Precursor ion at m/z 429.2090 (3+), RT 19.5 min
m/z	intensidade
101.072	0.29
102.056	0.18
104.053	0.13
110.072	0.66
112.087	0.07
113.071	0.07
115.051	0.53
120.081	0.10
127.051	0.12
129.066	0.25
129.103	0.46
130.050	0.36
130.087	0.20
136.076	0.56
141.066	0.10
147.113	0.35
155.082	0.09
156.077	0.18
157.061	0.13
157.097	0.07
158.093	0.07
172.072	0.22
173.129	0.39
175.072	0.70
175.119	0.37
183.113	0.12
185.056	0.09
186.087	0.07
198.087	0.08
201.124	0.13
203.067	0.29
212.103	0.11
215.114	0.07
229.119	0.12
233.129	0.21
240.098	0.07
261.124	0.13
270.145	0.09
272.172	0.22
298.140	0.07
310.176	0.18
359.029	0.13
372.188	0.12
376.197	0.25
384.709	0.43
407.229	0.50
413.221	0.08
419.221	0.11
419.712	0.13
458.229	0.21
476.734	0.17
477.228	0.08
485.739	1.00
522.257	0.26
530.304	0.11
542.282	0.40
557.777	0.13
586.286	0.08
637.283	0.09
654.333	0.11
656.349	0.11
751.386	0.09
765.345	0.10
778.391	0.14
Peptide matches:
  GGGAGAHSFHPYK (0.99)
Theoretical neutral mass: 1284.6000 Da
Precursor error: +4.0 ppm
Backbone bonds with an ion: 8 of 12
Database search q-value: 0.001
Order taken from the database: G5-A6, S8-H10
Marked peaks:
- imm. H, 110.072
- b_2, 115.051
- imm. F, 120.081
- y_1-18, 129.103
- y_1-17, 130.087
- imm. Y, 136.076
- y_1, 147.113
- b_3, 172.072
- internal-GGA, 186.087
- y_2, 310.176
- y_10^3, 372.188
- y_3, 407.229
- y_7^2, 458.229
- y_9^2, 522.257
- y_10^2, 557.777
- y_11^2, 586.286
- y_6, 778.391

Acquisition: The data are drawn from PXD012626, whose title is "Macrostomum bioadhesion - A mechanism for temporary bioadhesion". Taxon: Macrostomum lignano. The sample: strain: DV1; material: tail tissue; extract: deglycosylated. Digestion was done with trypsin. Tandem mass spectra were obtained on Q Exactive by means of HCD fragmentation.